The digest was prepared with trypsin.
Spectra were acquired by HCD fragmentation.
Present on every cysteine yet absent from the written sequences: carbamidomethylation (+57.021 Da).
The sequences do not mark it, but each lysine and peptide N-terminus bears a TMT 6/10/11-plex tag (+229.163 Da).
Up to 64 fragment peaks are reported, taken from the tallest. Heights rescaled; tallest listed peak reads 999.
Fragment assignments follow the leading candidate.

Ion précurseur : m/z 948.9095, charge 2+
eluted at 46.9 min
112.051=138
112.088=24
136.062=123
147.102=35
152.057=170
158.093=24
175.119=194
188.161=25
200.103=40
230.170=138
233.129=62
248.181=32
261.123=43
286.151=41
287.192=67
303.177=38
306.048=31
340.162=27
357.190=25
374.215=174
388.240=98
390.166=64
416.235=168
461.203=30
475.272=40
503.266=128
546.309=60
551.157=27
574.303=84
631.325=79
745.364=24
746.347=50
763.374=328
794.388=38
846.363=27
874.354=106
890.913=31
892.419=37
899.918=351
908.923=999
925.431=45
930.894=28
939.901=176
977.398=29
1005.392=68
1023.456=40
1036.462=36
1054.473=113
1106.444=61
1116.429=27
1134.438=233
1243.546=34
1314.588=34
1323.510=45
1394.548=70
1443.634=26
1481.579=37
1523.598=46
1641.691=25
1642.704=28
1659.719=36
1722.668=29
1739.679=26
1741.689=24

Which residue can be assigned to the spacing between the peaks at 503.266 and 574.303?
The peaks are 71.037 apart, matching alanine (A) with residue mass 71.037.

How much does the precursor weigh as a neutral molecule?
1895.804 Da = 2 × (m/z − 1.00728).

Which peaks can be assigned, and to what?
immonium R-NH3 (112.088); y1-NH3 (158.093); y1 (175.119); int. AQ (200.103); cleaved tag (230.170); int. PY-CO (233.129); int. PY (261.123); y2-NH3 (286.151); b1 (287.192); y2 (303.177); y3-NH3 (357.190); y3 (374.215); a2 (388.240); int. EPY (390.166); b2 (416.235); int. PYEA (461.203); a3 (475.272); b3 (503.266); a4 (546.309); b4 (574.303); b5 (631.325); y6-H2O (745.364); y6-NH3 (746.347); y6 (763.374); a6 (846.363); b6 (874.354); y7 (892.419); p-H3PO4++ (899.918); p-H2O++ (939.901); a7 (977.398); b7 (1005.392); y8 (1023.456); a8 (1106.444); b8-H2O (1116.429); b8 (1134.438); y10 (1323.510); b10 (1394.548); y12 (1481.579); b11 (1523.598)

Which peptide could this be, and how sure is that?
1) GESAGY[Phospho]MEPYEAQR [99%]

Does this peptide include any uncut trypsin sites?
None present.

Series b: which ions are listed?
b1, b2, b3, b4, b5, b6, b7, b8, b10 and b11.

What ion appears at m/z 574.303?
Peak at m/z 574.303, assigned b4: the first 4 residues (GESA), charge 1+.

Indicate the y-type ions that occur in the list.
y1, y2, y3, y6, y7, y8, y10 and y12.